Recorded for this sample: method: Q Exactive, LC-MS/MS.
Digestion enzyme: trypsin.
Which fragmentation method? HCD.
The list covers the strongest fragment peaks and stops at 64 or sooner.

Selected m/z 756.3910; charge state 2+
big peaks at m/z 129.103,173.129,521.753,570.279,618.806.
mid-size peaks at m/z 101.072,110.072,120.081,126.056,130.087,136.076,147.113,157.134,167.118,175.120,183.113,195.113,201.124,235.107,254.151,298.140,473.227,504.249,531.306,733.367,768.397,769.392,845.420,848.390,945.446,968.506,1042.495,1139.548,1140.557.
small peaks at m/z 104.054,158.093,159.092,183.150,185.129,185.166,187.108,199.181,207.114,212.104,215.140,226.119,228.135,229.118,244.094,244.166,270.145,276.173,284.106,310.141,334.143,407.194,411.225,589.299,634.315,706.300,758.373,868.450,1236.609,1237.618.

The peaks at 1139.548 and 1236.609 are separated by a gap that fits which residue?
A difference of 97.061 is observed; it matches proline (P), residue mass 97.053.

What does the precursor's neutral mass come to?
1510.767 Da, the result of (m/z minus 1.00728) times 2.

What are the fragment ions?
618.806 -> y11^2+; 521.753 -> y9^2+; 570.279 -> y10^2+; 201.124 -> int(DI-28); 531.306 -> y4; 175.120 -> y1; 733.367 -> y6; 120.081 -> F immonium; 1042.495 -> y9; 473.227 -> y8^2+; 195.113 -> int(PP); 945.446 -> y8; 848.390 -> y7; 1140.557 -> y10 iso1; 1139.548 -> y10; 504.249 -> int(PPPPN[+0.9840]); 167.118 -> int(PP-28); 1237.618 -> y11 iso1; 1236.609 -> y11; 276.173 -> b2; 159.092 -> W immonium; 229.118 -> int(DI); 310.141 -> int(PPN[+0.9840]); 158.093 -> y1-17; 407.194 -> int(PPPN[+0.9840])

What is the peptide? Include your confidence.
FKPPPPN[+0.9840]SDIGWR
Confidence in the match: 98%

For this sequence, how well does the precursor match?
The computed m/z is 756.3857; the error is therefore +7.0 ppm.

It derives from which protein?
Glutamate--cysteine ligase catalytic subunit (GCLC, P48506), residues 411 to 423.

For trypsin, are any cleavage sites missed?
None were missed.